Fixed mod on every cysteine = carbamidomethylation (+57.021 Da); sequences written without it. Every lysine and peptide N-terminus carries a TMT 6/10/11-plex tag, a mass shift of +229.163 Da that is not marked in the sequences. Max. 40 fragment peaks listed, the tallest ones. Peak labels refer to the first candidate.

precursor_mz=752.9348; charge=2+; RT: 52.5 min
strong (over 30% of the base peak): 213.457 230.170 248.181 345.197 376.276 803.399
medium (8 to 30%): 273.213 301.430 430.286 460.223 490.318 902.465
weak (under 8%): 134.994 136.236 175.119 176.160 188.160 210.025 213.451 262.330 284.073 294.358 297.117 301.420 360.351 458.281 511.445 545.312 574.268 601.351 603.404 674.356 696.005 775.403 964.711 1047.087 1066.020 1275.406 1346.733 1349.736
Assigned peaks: y1+ +K at 376.276, y2+ +N at 490.318, y3+ +L at 603.404, b1+ +D at 345.197, b2+ +I at 458.281, b3+ +S at 545.312, b4+ +E at 674.356, b5+ +E at 803.399, b6+ +V at 902.465, a2+ at 430.286, a5+ at 775.403, cleaved tag at 230.170
ID: DISEEVLNK
Confidence in the match: 0.99
Modified residues: only the fixed ones; Molecular formula: C60[13C]8H115N13[15N]2O22; Calculated monoisotopic mass: 1503.8550 Da; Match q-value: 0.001; Protein match: Sulfotransferase 1C1 (Sult1c1, Q80VR3); Position in protein: 223-231; Order taken from the database: none

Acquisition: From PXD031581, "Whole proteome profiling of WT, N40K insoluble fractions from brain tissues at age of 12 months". This sample is of Mus musculus origin. Enzyme: trypsin. The instrument was Q Exactive HF, and the fragmentation method was HCD.